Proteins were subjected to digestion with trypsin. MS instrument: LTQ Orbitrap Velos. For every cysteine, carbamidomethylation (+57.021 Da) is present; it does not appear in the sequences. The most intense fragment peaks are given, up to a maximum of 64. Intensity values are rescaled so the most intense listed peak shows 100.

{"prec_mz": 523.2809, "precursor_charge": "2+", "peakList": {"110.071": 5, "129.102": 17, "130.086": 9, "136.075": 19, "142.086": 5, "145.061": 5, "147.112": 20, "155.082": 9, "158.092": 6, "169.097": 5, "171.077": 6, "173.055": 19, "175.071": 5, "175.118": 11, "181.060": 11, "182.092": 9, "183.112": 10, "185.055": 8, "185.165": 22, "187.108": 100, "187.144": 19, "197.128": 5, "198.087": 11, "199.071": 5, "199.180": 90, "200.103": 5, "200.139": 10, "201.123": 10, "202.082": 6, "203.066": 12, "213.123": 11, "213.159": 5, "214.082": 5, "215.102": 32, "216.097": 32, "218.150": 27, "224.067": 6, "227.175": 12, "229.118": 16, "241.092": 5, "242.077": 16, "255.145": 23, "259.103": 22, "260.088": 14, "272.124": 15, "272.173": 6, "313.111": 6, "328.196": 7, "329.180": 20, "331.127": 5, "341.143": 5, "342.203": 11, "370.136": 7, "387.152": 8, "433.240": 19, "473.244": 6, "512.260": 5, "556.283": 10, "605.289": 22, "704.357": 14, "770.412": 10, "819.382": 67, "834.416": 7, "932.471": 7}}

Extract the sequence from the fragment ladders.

From precursor m/z 523.2809 and charge 2+, the neutral mass comes to 1044.547 Da.

Starting from water plus a proton (19.018), the y series reads from the C-terminus:
y1 147.112: +128.094 = K
y2 218.150: +71.038 = A
y4 433.240: +215.090 = possibly N + T, or Q + S (order not shown)
y6 605.289: +172.049 = possibly D + G (order not shown)
y7 704.357: +99.068 = V
y8 819.382: +115.025 = D
y9 932.471: +113.089 = L/I
Subtract the last y ion from the whole peptide (MH+): 113.08 = L/I

The b series is read from the N-terminus and starts from a proton (1.007):
b2 227.175: +226.168 = perhaps L/I + L/I
b3 342.203: +115.028 = D

These singly charged ions give only part of the sequence: LLDV[172.049][215.090]AK. Read L as L or I.

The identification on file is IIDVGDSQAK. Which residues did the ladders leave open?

172.049: GD, 172.048 by calculation
215.090: SQ, 215.091 by calculation
Whole peptide: calculated 1044.545 Da, measured 1044.547.

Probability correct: 99%
Ions assigned: 129.102 = y1-H2O, 130.086 = y1-NH3, 147.112 = y1, 199.180 = a2, 200.139 = y2-H2O, 201.123 = y2-NH3, 218.150 = y2, 227.175 = b2, 242.077 = GDS-H2O internal, 260.088 = GDS internal, 272.124 = DVG internal, 328.196 = y3-H2O, 329.180 = y3-NH3, 331.127 = DSQ internal, 342.203 = b3, 387.152 = DVGD internal, 433.240 = y4, 605.289 = y6, 704.357 = y7, 819.382 = y8, 932.471 = y9